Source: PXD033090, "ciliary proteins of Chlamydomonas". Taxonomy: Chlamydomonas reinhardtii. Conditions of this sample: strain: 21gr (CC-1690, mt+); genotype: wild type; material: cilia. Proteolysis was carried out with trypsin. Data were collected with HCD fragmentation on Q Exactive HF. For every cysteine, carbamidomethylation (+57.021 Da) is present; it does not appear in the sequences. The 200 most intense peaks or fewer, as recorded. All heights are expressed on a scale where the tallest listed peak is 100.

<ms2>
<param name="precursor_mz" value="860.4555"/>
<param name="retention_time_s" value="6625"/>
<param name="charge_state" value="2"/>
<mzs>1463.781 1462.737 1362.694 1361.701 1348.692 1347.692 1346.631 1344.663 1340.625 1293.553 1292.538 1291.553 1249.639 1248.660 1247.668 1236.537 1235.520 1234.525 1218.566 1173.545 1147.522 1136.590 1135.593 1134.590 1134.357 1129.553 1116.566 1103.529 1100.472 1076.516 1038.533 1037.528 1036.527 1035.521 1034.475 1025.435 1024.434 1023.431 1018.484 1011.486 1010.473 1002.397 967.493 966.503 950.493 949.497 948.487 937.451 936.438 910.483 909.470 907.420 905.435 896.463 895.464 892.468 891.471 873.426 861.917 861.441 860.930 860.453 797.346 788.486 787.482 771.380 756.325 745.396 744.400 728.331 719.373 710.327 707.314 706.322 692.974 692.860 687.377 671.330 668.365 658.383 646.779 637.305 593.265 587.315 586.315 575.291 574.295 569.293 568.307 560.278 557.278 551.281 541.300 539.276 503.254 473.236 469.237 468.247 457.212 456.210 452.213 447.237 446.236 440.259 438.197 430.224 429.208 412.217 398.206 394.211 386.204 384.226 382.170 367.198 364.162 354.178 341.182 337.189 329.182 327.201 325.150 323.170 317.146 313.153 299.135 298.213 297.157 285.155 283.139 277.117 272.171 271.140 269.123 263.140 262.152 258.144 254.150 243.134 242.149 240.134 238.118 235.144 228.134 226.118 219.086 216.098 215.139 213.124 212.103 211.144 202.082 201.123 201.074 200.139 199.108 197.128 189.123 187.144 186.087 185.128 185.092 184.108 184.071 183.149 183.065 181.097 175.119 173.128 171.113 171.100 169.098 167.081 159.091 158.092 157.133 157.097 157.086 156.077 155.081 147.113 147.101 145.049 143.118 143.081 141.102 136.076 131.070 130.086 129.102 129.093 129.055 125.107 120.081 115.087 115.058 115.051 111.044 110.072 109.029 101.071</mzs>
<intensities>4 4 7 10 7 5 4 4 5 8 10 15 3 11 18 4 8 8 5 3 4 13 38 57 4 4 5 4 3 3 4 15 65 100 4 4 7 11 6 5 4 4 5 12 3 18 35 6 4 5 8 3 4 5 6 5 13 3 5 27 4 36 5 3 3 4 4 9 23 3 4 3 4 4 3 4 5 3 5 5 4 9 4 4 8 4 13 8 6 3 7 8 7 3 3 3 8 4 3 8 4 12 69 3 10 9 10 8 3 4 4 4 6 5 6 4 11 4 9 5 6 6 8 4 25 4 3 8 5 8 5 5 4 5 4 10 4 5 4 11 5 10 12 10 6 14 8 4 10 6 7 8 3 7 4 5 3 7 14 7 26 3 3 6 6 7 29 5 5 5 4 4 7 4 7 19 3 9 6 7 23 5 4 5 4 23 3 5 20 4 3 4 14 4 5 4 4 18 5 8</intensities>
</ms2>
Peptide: GVTTNLVSGFGLQPSSR
Chance of being right: 0.99
Alternatives: none close
PTMs: none
Calculated mass: 1718.8951 Da
Mass error: +0.8 ppm
Cleavages seen: 14 of 16
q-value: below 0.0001
Protein's organism: Chlamydomonas reinhardtii
Neutral mass: 1718.896 Da
Order not shown by the fragments: G1-V2, P14-S15
What each peak is: 101.071 imm Q | 120.081 imm F | 129.102 a2 | 143.118 int(GL-CO) | 157.097 b2 | 158.092 y1-NH3 | 167.081 int(PS-H2O) | 171.113 int(GL) | 173.128 int(VT-CO) | 175.119 y1 | 185.092 int(PS) | 200.139 int(NL-CO) | 201.123 int(VT) | 216.098 int(TN) | 226.118 int(QP) | 228.134 int(NL) | 240.134 b3-H2O | 242.149 int(LQ) | 258.144 b3 | 262.152 y2 | 299.135 int(TTN-H2O) | 313.153 int(QPS) | 317.146 int(TTN) | 327.201 int(NLV) | 329.182 int(TNL) | 341.182 b4-H2O | 429.208 y4-NH3 | 446.236 y4 | 447.237 y4 isotope | 456.210 b5-NH3 | 457.212 b5-NH3 isotope | 473.236 b5 | 568.307 b6-H2O | 569.293 b6-NH3 | 574.295 y5 | 586.315 b6 | 587.315 b6 isotope | 668.365 b7-NH3 | 687.377 y6 | 744.400 y7 | 860.453 precursor++ | 891.471 y8 | 892.468 y8 isotope | 948.487 y9 | 949.497 y9 isotope | 950.493 y9 2nd isotope | 1018.484 y10-NH3 | 1035.521 y10 | 1036.527 y10 isotope | 1037.528 y10 2nd isotope | 1038.533 y10 3rd isotope | 1116.566 y11-H2O | 1134.590 y11 | 1135.593 y11 isotope | 1136.590 y11 2nd isotope | 1247.668 y12 | 1361.701 y13 | 1362.694 y13 isotope